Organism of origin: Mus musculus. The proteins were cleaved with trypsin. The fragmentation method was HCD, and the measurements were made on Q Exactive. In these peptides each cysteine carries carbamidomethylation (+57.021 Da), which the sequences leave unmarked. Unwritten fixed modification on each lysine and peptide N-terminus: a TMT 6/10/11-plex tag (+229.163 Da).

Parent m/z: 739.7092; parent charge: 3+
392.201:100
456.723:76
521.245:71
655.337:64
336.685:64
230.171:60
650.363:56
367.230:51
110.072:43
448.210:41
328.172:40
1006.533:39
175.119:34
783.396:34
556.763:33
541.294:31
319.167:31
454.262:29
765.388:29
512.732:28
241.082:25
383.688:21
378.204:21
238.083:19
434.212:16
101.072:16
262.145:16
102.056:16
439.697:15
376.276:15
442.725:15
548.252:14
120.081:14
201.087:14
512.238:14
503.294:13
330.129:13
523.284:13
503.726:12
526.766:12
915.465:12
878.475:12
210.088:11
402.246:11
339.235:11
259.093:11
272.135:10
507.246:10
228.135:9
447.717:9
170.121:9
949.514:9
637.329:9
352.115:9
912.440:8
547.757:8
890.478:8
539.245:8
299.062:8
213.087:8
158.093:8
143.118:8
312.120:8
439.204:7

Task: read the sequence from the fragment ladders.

Precursor m/z 739.7092 at 3+ works out to 2216.106 Da neutral mass.

y-ion series, C-terminus onward, starting at 19.018 (water plus a proton):
y1 175.119: +156.101 = R
y3 402.246: +227.127 = maybe A + R, or L/I + N, or Q + V; order not shown
y4 503.294: +101.048 = T
y5 650.363: +147.069 = F
y6 765.388: +115.025 = D
y7 878.475: +113.087 = L/I
y8 949.514: +71.039 = A
y9 1006.533: +57.019 = G
Subtract the last y ion from the whole peptide (MH+): 1210.58 = a gap, not read here

b ladder, starting at 1.007 for a proton, read from the N-terminus:
b1 367.230: +366.223 = H with the terminal +229.16
b2 454.262: +87.032 = S
b3 541.294: +87.032 = S
b4 655.337: +114.043 = N
b5 783.396: +128.059 = Q
b6 912.440: +129.044 = E

Given the precursor mass, the b ion at 912.440 and the y ion at 1006.533 break bonds that are 299.15 apart: maybe L/I + W; order not shown

That gives HSSNQE[gap 299.15]GALDFT[gap 227.127]R; these steps do not settle the rest. Leu and Ile weigh the same, so both are written L.

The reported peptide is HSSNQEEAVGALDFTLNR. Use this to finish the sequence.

The gap of 299.15 is EAV, calculated 299.148.
The gap of 227.127 is LN, calculated 227.127.
The whole peptide comes to 2216.102 Da, against 2216.106 measured.

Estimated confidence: confident
Peaks accounted for: 101.072 [imm(Q)]; 102.056 [imm(E)]; 110.072 [imm(H)]; 120.081 [imm(F)]; 158.093 [y1-NH3]; 175.119 [y1]; 201.087 [internal-EA]; 228.135 [internal-LN]; 230.171 [whole tag]; 241.082 [internal-EE-H2O]; 259.093 [internal-EE]; 262.145 [b3-H2O^2]; 272.135 [y2-NH3]; 312.120 [internal-EEA-H2O]; 319.167 [b4-H2O^2]; 328.172 [b4^2]; 330.129 [internal-EEA]; 339.235 [a1]; 367.230 [b1]; 383.688 [b5-NH3^2]; 392.201 [b5^2]; 402.246 [y3]; 447.717 [b6-H2O^2]; 448.210 [b6-NH3^2]; 454.262 [b2]; 456.723 [b6^2]; 503.294 [y4]; 512.238 [b7-H2O^2]; 512.732 [b7-NH3^2]; 521.245 [b7^2]; 523.284 [b3-H2O]; 541.294 [b3]; 547.757 [b8-H2O^2]; 548.252 [b8-NH3^2]; 556.763 [b8^2]; 637.329 [b4-H2O]; 650.363 [y5]; 655.337 [b4]; 765.388 [y6]; 783.396 [b5]; 878.475 [y7]; 912.440 [b6]; 949.514 [y8]; 1006.533 [y9]